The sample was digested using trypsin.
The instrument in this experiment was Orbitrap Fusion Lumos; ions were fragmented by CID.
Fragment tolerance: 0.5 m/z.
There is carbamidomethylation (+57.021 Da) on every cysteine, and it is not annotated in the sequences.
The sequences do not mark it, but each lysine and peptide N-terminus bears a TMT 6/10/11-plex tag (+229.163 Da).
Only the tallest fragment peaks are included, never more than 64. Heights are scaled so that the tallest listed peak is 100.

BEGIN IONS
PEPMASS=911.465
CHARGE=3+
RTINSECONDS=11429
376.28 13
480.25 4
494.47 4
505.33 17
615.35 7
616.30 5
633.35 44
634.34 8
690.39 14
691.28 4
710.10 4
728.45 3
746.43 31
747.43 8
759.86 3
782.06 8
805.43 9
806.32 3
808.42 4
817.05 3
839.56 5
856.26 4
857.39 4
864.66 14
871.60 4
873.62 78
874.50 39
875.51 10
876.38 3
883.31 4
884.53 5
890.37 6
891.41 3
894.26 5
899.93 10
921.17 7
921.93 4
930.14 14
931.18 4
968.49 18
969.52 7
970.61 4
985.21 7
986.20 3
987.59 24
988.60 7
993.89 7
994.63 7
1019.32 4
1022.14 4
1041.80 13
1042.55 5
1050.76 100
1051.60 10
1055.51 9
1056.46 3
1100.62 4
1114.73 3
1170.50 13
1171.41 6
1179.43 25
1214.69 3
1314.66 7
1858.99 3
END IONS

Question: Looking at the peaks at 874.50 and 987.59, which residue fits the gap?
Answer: Peak-to-peak difference 113.09; matches leucine or isoleucine (L/I), residue mass 113.08.

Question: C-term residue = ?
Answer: Residue: lysine (K).

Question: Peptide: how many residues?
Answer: Its length is 20 residues.

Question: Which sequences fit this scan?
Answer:
1. YSPIDYSDGSGM[+15.9949]NLLQIQEK [99%]

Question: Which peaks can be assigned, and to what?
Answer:
376.28  y1
505.33  y2
633.35  y3
746.43  y4
874.50  y5
987.59  y6
494.47  y6^2
1100.62  y7
1214.69  y8
710.10  y10^2
782.06  y12^2
839.56  y13^2
1022.14  y16^2
480.25  b2
690.39  b4
805.43  b5
968.49  b6
1055.51  b7
1170.50  b8
1314.66  b10
759.86  b12^2
817.05  b13^2
873.62  b14^2
1858.99  b15
930.14  b15^2
993.89  b16^2
1050.76  b17^2
1114.73  b18^2
1179.43  b19^2
615.35  y3-H2O
728.45  y4-H2O
864.66  b14-H2O^2
1041.80  b17-H2O^2
634.34  y3 iso1
691.28  b4 iso1
747.43  y4 iso1
806.32  b5 iso1
875.51  y5 iso1
988.60  y6 iso1
1056.46  b7 iso1
1171.41  b8 iso1

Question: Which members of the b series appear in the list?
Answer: b2, b4, b5, b6, b7, b8, b10, b12, b13, b14, b15, b16, b17, b18 and b19.

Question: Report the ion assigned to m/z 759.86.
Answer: mz=759.86; ion=b12^2; description=the first 12 residues (YSPIDYSDGSGM), charge 2+

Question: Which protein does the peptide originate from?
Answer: Xylulose kinase (Xylb, Q3MIF4), residues 208 to 227.

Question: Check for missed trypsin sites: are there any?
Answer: There are none.